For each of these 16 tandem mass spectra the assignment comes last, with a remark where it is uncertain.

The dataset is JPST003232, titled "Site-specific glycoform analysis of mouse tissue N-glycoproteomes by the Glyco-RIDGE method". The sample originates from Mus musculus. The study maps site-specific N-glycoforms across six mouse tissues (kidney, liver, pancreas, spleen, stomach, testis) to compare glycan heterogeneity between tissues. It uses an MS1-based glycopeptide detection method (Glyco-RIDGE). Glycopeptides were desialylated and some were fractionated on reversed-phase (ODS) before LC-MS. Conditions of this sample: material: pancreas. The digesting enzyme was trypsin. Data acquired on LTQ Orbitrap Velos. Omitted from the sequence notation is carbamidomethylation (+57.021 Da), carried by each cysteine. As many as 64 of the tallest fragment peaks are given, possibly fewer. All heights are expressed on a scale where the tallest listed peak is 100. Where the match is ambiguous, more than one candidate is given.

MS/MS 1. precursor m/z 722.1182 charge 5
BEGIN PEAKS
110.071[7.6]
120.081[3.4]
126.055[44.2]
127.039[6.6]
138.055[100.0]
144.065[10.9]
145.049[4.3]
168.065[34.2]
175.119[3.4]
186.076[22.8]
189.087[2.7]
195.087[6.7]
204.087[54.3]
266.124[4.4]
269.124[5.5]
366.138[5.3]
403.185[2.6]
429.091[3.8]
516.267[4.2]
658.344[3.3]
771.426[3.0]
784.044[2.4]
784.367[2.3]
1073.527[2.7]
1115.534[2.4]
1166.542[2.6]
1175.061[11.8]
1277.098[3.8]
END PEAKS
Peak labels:
175.119 → y1
195.087 → b2
266.124 → b3
403.185 → b4
516.267 → b5
658.344 → b7
771.426 → b8
138.055 → HexNAc fragment
144.065 → HexNAc fragment
168.065 → HexNAc-2H2O
186.076 → HexNAc-H2O
204.087 → HexNAc
366.138 → HexHexNAc
1073.527 → Y0^2+
1175.061 → Y1^2+
110.071 → immonium H
120.081 → immonium F
Sequences that fit:
1) GHAHLAALVNHDSYN(HexNAc4Hex4)FSHR (90%)
Elemental formula: C150H228N36O67; Calculated monoisotopic mass: 3605.5541 Da; Bond coverage: 7 of 18; Protein match: Endoplasmic reticulum-Golgi intermediate compartment protein 2 (Ergic2, Q9CR89)

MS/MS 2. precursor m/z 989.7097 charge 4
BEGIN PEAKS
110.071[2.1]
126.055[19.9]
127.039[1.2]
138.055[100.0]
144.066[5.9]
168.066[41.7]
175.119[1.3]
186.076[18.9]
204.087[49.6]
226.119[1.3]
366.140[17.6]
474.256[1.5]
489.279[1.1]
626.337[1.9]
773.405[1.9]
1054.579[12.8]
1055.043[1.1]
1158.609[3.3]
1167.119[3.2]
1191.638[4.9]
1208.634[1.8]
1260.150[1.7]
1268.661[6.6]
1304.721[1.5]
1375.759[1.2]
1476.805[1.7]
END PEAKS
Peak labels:
175.119 → y1
489.279 → y4
626.337 → y5
773.405 → y6
1054.579 → y9
1191.638 → y10
1304.721 → y11
1375.759 → y12
1476.805 → y13
138.055 → HexNAc fragment
144.066 → HexNAc fragment
168.066 → HexNAc-2H2O
186.076 → HexNAc-H2O
204.087 → HexNAc
366.140 → HexHexNAc
1167.119 → Y0^2+
1268.661 → Y1^2+
110.071 → immonium H
Sequences that fit:
1) LSLDSNNLTALHPALFHNLSR with an N-glycan of composition HexNAc4Hex5 (+1622.582 Da) (unlocalised) (90%)

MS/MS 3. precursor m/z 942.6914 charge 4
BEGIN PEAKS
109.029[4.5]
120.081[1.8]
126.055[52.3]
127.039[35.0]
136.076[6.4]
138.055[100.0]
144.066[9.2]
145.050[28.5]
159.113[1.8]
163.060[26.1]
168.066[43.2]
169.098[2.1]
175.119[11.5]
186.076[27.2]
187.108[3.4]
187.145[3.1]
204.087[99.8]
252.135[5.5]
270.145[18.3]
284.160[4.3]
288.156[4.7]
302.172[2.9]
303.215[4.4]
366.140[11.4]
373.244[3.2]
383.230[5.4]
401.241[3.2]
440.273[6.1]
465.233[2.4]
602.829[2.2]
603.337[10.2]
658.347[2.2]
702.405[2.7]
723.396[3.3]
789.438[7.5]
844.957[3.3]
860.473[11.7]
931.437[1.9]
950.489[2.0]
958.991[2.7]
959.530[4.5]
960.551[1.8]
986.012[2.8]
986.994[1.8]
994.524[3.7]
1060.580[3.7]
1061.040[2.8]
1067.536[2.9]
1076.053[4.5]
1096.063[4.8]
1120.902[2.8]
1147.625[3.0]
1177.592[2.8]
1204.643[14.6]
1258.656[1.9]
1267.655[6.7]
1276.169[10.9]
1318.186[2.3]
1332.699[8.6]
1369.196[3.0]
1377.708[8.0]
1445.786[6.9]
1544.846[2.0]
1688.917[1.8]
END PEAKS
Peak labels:
175.119 → y1
303.215 → y2
440.273 → y3
603.337 → y4
302.172 → y4^2+
702.405 → y5
789.438 → y6
860.473 → y7
1060.580 → y9
1147.625 → y10
1204.643 → y11
602.829 → y11^2+
1332.699 → y12
1445.786 → y13
723.396 → y13^2+
1544.846 → y14
1688.917 → y16
844.957 → y16^2+
994.524 → y19^2+
1076.053 → y20^2+
187.108 → b2
288.156 → b3
401.241 → b4
658.347 → y12-NH3^2+
950.489 → y18-NH3^2+
986.012 → y19-NH3^2+
1067.536 → y20-NH3^2+
169.098 → b2-H2O
270.145 → b3-H2O
383.230 → b4-H2O
159.113 → a2
373.244 → a4
138.055 → HexNAc fragment
144.066 → HexNAc fragment
168.066 → HexNAc-2H2O
186.076 → HexNAc-H2O
204.087 → HexNAc
366.140 → HexHexNAc
1276.169 → Y0^2+
1377.708 → Y1^2+
465.233 → internal STLY
136.076 → immonium Y
Sequences that fit:
1) VSTLYANN(HexNAc2Hex5)GSVLQGSTVASVYHKR (90%)
Elemental formula: C157H255N35O71; Calculated monoisotopic mass: 3766.7419 Da; Bond coverage: 18 of 23; Protein match: Serum paraoxonase/lactonase 3 (Pon3, Q62087)

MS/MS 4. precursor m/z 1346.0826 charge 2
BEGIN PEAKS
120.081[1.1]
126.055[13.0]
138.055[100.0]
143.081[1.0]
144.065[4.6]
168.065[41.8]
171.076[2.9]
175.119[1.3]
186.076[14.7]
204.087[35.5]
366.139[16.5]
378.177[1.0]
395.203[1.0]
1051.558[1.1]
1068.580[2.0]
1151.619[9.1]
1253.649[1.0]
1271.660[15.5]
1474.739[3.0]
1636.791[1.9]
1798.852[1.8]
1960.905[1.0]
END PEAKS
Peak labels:
175.119 → y1
395.203 → y3
378.177 → y3-NH3
138.055 → HexNAc fragment
144.065 → HexNAc fragment
168.065 → HexNAc-2H2O
186.076 → HexNAc-H2O
204.087 → HexNAc
366.139 → HexHexNAc
1068.580 → Y0
1271.660 → Y1
1474.739 → Y2
1636.791 → Y3
1798.852 → Y4
1960.905 → Y5
120.081 → immonium F
Sequences that fit:
1) FN(HexNAc4Hex5)VSLIYGR (90%)
Elemental formula: C112H179N17O58; Calculated monoisotopic mass: 2690.1580 Da; Bond coverage: 2 of 8; Protein match: Complement factor I (Cfi, Q61129)

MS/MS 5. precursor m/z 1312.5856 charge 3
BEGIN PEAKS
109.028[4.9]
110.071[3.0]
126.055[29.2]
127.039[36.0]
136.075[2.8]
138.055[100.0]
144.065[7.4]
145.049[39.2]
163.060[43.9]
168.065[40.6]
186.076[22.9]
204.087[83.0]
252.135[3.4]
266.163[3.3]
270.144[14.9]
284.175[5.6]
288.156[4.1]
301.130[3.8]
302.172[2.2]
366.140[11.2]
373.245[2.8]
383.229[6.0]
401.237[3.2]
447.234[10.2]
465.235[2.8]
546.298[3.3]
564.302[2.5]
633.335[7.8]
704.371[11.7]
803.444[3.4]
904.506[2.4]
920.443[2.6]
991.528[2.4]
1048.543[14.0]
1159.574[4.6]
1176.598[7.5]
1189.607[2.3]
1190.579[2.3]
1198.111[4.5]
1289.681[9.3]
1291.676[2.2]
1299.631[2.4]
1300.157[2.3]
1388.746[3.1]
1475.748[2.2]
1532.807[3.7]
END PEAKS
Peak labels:
284.175 → y2
447.234 → y3
546.298 → y4
633.335 → y5
704.371 → y6
803.444 → y7
904.506 → y8
991.528 → y9
1048.543 → y10
1176.598 → y11
1289.681 → y12
1388.746 → y13
1532.807 → y15
288.156 → b3
401.237 → b4
564.302 → b5
920.443 → b9
266.163 → y2-H2O
1159.574 → y11-NH3
270.144 → b3-H2O
383.229 → b4-H2O
373.245 → a4
138.055 → HexNAc fragment
144.065 → HexNAc fragment
168.065 → HexNAc-2H2O
186.076 → HexNAc-H2O
204.087 → HexNAc
366.140 → HexHexNAc
1198.111 → Y0^2+
1299.631 → Y1^2+
301.130 → internal YH
302.172 → internal STL
465.235 → internal STLY
110.071 → immonium H
136.075 → immonium Y
Sequences that fit:
1) VSTLYANN(HexNAc2Hex7)GSVLQGSTVASVYHK (90%)
Elemental formula: C163H263N31O80; Calculated monoisotopic mass: 3934.7465 Da; Bond coverage: 17 of 22; Protein match: Serum paraoxonase/lactonase 3 (Pon3, Q62087)

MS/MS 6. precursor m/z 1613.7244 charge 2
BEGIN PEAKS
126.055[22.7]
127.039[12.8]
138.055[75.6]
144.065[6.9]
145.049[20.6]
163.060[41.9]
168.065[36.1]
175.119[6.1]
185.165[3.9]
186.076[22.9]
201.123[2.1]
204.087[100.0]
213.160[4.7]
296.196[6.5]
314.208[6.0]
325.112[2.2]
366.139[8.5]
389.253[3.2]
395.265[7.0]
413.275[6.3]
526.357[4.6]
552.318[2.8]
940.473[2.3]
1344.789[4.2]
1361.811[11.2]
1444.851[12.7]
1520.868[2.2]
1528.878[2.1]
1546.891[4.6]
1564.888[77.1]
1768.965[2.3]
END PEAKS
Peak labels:
175.119 → y1
389.253 → y3
552.318 → y4
213.160 → b2
314.208 → b3
413.275 → b4
526.357 → b5
296.196 → b3-H2O
395.265 → b4-H2O
185.165 → a2
138.055 → HexNAc fragment
144.065 → HexNAc fragment
168.065 → HexNAc-2H2O
186.076 → HexNAc-H2O
204.087 → HexNAc
366.139 → HexHexNAc
1361.811 → Y0
1564.888 → Y1
201.123 → internal TV
Sequences that fit:
1) VITVLVAN(HexNAc2Hex9)YTLR (90%)
Elemental formula: C133H224N18O72; Calculated monoisotopic mass: 3225.4420 Da; Bond coverage: 7 of 11; Protein match: Mucin-2 (Fcgbp, E9Q9C6)

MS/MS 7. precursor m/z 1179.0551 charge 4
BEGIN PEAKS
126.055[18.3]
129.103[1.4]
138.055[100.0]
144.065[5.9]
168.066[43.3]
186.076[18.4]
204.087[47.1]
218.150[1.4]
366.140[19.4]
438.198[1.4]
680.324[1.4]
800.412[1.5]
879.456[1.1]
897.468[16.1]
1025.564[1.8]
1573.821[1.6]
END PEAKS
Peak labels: no ion series assigned
Sequences that fit: no peptide assigned

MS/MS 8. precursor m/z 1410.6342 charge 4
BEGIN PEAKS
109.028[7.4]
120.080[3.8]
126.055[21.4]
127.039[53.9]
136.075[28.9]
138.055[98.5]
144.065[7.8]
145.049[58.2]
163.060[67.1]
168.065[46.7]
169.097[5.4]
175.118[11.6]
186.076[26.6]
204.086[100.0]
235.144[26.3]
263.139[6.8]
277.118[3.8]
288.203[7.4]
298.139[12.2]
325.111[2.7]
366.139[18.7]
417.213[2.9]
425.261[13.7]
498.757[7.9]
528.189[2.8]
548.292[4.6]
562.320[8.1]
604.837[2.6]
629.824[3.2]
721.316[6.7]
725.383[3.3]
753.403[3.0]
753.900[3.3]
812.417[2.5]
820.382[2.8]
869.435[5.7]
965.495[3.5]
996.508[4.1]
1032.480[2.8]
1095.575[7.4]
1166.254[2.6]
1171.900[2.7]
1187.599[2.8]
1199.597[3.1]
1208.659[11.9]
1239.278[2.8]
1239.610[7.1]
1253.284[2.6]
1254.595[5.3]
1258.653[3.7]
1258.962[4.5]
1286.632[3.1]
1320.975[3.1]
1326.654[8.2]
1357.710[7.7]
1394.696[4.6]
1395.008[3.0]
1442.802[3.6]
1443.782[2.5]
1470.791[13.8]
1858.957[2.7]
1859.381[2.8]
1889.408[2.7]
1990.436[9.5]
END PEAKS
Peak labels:
175.118 → y1
288.203 → y2
425.261 → y3
562.320 → y4
725.383 → y5
812.417 → y6
869.435 → y7
263.139 → b2
1187.599 → b10
629.824 → b11^2+
1357.710 → b12
1470.791 → b13
235.144 → a2
1442.802 → a13
138.055 → HexNAc fragment
144.065 → HexNAc fragment
168.065 → HexNAc-2H2O
186.076 → HexNAc-H2O
204.086 → HexNAc
366.139 → HexHexNAc
528.189 → Hex2HexNAc
1258.962 → Y0^3+
1326.654 → Y1^3+
169.097 → internal PA
277.118 → internal EF
298.139 → internal PAE
721.316 → internal PAEFFE
120.080 → immonium F
136.075 → immonium Y
Sequences that fit:
1) VYPSDNIRIEAVLPAEFFEVLSSSQN(HexNAc2Hex9)GSYHHIR (90%)
Elemental formula: C240H372N48O107; Calculated monoisotopic mass: 5638.5143 Da; Bond coverage: 12 of 32; Protein match: Nuclear pore membrane glycoprotein 210 (Nup210, Q9QY81)

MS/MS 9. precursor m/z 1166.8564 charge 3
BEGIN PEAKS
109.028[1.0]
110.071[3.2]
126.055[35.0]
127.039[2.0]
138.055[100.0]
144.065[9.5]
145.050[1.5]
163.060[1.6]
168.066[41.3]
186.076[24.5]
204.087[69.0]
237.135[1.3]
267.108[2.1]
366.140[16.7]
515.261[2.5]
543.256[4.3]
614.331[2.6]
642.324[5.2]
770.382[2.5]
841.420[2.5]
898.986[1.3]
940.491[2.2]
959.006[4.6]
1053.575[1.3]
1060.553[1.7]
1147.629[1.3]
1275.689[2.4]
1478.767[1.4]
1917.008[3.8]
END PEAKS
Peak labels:
543.256 → b4
642.324 → b5
770.382 → b6
841.420 → b7
940.491 → b8
1053.575 → b9
515.261 → a4
614.331 → a5
138.055 → HexNAc fragment
144.065 → HexNAc fragment
168.066 → HexNAc-2H2O
186.076 → HexNAc-H2O
204.087 → HexNAc
366.140 → HexHexNAc
959.006 → Y1^2+
1060.553 → Y2^2+
1917.008 → Y1
237.135 → internal HV
267.108 → internal EH
110.071 → immonium H
Sequences that fit:
1) YLEHVQAVITVN(HexNAc4Hex6)ATR (90%)
Elemental formula: C144H236N26O73; Calculated monoisotopic mass: 3497.5554 Da; Bond coverage: 6 of 14; Protein match: Neuroendocrine convertase 2 (Pcsk2, P21661)

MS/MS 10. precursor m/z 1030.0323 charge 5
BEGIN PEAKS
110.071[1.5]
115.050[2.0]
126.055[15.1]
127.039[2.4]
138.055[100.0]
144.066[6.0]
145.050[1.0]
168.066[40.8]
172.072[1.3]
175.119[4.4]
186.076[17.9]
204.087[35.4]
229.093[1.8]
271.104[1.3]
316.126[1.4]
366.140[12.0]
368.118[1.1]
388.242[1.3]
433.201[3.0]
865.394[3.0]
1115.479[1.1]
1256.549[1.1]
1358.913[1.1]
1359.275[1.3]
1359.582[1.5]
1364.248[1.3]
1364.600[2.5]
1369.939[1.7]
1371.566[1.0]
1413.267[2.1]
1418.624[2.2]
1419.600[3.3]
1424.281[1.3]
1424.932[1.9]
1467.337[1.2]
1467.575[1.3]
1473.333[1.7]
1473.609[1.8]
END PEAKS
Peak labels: no ion series assigned
Sequences that fit: not identified

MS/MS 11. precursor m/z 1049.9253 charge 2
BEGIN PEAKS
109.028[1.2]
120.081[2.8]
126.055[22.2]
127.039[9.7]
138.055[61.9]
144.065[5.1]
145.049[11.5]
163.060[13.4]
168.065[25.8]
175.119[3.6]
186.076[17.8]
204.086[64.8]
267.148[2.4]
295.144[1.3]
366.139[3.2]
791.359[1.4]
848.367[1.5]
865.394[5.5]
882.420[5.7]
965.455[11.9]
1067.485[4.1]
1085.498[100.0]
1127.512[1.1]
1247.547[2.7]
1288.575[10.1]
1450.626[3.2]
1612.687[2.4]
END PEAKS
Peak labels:
175.119 → y1
295.144 → b2
267.148 → a2
138.055 → HexNAc fragment
144.065 → HexNAc fragment
168.065 → HexNAc-2H2O
186.076 → HexNAc-H2O
204.086 → HexNAc
366.139 → HexHexNAc
882.420 → Y0
1085.498 → Y1
1288.575 → Y2
1450.626 → Y3
1612.687 → Y4
120.081 → immonium F
Sequences that fit:
1) FFQNGN(HexNAc2Hex5)R (90%)
Elemental formula: C85H131N15O46; Calculated monoisotopic mass: 2097.8373 Da; Bond coverage: 2 of 6; Protein match: Protein disulfide-isomerase A2 (Pdia2, D3Z6P0)

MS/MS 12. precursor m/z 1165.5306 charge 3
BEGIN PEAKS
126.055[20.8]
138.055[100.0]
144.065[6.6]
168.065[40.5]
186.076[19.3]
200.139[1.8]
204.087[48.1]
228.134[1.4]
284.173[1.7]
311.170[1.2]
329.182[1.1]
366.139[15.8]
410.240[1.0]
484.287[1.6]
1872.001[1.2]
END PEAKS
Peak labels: no ion series assigned
Sequences that fit: unknown

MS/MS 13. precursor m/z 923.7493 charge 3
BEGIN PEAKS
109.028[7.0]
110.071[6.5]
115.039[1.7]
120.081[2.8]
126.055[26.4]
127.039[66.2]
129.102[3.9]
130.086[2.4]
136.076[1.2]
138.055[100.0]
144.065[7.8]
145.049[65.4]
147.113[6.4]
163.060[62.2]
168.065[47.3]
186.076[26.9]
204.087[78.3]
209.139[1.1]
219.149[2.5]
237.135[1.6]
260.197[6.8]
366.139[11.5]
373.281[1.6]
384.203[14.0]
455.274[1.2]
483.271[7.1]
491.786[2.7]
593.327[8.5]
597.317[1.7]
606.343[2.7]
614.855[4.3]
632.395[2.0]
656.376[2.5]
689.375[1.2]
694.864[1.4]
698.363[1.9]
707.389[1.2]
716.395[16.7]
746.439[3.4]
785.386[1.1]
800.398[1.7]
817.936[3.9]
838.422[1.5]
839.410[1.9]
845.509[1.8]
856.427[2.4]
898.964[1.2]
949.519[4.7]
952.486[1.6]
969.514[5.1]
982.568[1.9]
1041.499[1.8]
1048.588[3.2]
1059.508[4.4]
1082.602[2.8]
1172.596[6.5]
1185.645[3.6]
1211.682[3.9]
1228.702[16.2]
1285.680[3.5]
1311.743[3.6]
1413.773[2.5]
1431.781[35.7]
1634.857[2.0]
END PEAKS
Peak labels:
147.113 → y1
260.197 → y2
373.281 → y3
632.395 → y6
746.439 → y7
845.509 → y8
982.568 → y9
491.786 → y9^2+
384.203 → b3
483.271 → b4
597.317 → b5
698.363 → b6
785.386 → b7
856.427 → b8
969.514 → b9
1082.602 → b10
129.102 → y1-H2O
130.086 → y1-NH3
838.422 → b8-H2O
839.410 → b8-NH3
952.486 → b9-NH3
219.149 → a2
455.274 → a4
138.055 → HexNAc fragment
144.065 → HexNAc fragment
168.065 → HexNAc-2H2O
186.076 → HexNAc-H2O
204.087 → HexNAc
366.139 → HexHexNAc
614.855 → Y0^2+
716.395 → Y1^2+
817.936 → Y2^2+
898.964 → Y3^2+
1228.702 → Y0
1431.781 → Y1
1634.857 → Y2
209.139 → internal VH-CO
237.135 → internal VH
110.071 → immonium H
120.081 → immonium F
Sequences that fit:
1) FVHVN(HexNAc2Hex7)TSAILK (90%)
Elemental formula: C115H189N17O60; Calculated monoisotopic mass: 2768.2261 Da; Bond coverage: 9 of 10; Protein match: Protein O-mannosyl-transferase 1 (Pomt1, Q8R2R1)

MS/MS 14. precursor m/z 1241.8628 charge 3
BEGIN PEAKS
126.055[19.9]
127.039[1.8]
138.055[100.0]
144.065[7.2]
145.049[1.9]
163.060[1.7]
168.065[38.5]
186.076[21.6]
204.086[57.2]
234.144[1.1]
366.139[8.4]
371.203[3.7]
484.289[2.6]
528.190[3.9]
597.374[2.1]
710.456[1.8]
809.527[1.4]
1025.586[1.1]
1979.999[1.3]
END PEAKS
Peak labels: no ion series assigned
Sequences that fit: unknown

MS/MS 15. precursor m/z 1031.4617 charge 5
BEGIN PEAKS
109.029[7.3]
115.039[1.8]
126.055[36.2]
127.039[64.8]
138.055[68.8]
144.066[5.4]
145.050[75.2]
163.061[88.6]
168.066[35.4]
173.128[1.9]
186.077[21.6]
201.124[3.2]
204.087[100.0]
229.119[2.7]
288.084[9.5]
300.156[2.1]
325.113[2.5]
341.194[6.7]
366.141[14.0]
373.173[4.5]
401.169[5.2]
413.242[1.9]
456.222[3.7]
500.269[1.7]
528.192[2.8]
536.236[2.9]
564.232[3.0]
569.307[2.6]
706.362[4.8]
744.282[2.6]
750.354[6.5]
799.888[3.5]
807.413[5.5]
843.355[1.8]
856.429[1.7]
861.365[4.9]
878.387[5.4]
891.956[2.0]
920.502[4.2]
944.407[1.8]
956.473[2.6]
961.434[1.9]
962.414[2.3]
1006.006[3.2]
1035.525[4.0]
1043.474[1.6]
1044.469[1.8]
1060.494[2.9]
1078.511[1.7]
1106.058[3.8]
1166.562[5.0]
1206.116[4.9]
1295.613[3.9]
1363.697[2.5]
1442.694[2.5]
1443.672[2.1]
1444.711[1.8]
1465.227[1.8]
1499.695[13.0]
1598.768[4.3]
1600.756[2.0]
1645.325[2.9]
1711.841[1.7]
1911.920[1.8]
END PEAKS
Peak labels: no ion series assigned
Sequences that fit: no peptide assigned

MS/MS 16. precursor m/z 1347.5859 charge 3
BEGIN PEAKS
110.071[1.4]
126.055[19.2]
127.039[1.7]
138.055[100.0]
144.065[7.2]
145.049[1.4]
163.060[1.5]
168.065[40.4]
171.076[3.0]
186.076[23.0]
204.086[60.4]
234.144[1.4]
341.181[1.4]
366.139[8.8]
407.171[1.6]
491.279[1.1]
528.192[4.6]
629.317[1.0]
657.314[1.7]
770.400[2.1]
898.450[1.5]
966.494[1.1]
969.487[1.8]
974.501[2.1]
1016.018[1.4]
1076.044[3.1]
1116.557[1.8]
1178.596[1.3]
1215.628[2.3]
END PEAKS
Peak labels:
234.144 → y2
491.279 → y5
1178.596 → y11
407.171 → b3
657.314 → b5
770.400 → b6
898.450 → b7
969.487 → b8
1116.557 → b9
1215.628 → b10
629.317 → a5
138.055 → HexNAc fragment
144.065 → HexNAc fragment
168.065 → HexNAc-2H2O
186.076 → HexNAc-H2O
204.086 → HexNAc
366.139 → HexHexNAc
528.192 → Hex2HexNAc
974.501 → Y0^2+
1076.044 → Y1^2+
110.071 → immonium H
Sequences that fit:
1) YWGIHLQAFVQNGTVSK, glycosylated (about 2093 Da of glycan, composition uncertain) (90%)